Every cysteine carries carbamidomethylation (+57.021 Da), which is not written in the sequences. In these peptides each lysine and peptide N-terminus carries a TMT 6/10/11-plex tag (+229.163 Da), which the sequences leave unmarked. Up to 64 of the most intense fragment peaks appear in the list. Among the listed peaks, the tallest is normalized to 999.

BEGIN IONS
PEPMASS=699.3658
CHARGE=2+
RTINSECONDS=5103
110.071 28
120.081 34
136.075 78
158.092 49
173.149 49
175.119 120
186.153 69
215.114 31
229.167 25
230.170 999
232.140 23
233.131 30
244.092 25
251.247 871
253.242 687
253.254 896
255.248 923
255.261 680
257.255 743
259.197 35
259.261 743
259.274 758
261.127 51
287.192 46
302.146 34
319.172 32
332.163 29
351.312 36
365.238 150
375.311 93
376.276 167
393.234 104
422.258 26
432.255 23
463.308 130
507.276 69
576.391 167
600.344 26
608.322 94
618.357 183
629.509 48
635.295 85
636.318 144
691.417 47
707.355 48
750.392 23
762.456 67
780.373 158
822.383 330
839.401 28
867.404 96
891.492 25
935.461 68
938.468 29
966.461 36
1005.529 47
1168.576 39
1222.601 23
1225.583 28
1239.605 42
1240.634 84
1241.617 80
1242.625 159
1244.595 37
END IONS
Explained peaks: 175.119: y1 +R, 232.140: y2 +G, 319.172: y3 +S, 432.255: y4 +L, 618.357: y6 +SV, 287.192: b1 +G, 780.373: b5, 867.404: b6 +S, 158.092: y1-NH3, 215.114: y2-NH3, 302.146: y3-NH3, 600.344: y6-H2O, 259.197: a1, 422.258: a2, 136.075: imm(Y), 230.170: intact tag
Proposed sequence: GYNTDSVLSGR
Estimated probability: 0.90
Modified residues: only the fixed ones
Calculated mass: 1396.7149 Da
Precursor mass error: +1.5 ppm
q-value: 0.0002
From protein: Fragile X mental retardation protein (MGAL_10B073588, A0A8B6G7G7)
Residues: 462-472
Taxon: Mytilus galloprovincialis
Precursor neutral mass: 1396.717 Da
Residues whose order the peaks leave open: Y2-D5
Looks chimeric with: YNEADLSK (2+, m/z 699.39): 376.276: y1, 463.308: y2, 507.276: b2, 576.391: y3, 636.318: b3, 691.417: y4, 707.355: b4, 762.456: y5, 822.383: b5, 891.492: y6, 935.461: b6

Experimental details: Sample source (organism): Mytilus galloprovincialis. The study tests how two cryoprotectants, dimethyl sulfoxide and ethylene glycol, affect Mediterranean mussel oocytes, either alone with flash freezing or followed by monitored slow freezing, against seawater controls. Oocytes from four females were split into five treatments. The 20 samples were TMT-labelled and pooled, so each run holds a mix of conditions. The sample: material: oocytes; multiplexed conditions: seawater control, DMSO 1.5 M, ethylene glycol 1.5 M, each cryoprotectant with flash freezing or monitored slow freezing; fraction: 3. Proteins were cut into peptides with trypsin. Instrument | LTQ Orbitrap Elite.